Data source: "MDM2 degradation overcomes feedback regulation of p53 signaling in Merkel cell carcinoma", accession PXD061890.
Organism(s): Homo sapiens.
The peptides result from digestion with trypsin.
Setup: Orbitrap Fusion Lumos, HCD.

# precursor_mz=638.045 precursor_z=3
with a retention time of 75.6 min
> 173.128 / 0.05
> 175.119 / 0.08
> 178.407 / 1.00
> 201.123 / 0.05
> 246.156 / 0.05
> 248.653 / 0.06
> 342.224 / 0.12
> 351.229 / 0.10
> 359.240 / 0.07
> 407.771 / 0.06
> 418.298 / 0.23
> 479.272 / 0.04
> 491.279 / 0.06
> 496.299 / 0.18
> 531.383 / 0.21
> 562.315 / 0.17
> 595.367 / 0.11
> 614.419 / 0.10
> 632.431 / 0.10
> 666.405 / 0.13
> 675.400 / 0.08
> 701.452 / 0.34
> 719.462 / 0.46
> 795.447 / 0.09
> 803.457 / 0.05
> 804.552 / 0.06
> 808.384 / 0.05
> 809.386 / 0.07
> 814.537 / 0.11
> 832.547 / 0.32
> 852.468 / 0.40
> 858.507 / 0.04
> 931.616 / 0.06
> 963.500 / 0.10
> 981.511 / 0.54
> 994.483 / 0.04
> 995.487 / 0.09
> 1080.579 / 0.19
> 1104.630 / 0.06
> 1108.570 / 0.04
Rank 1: [+304.2071]-LLTSLVEGEAVHLAR, probability 0.99
Mods: a TMTpro tag on the N-terminus
Formula: C79[13C]7H147N21[15N]2O25
Matched intensity: 67%
Backbone bonds with an ion: 14 of 14
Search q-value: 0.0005
Observed mass: 1911.113 Da
Cleavage: one end was not made by the enzyme
Order taken from the database: none
Fragment annotation:
mz,ion
173.128,internal SL-28
175.119,y1
201.123,internal SL
246.156,y2
248.653,y4^2
359.240,y3
418.298,b1
479.272,y4-17
496.299,y4
531.383,b2
595.367,y5
614.419,b3-18
632.431,b3
666.405,y6
701.452,b4-18
719.462,b4
795.447,y7
804.552,a5
814.537,b5-18
832.547,b5
852.468,y8
931.616,b6
963.500,y9-18
981.511,y9
1080.579,y10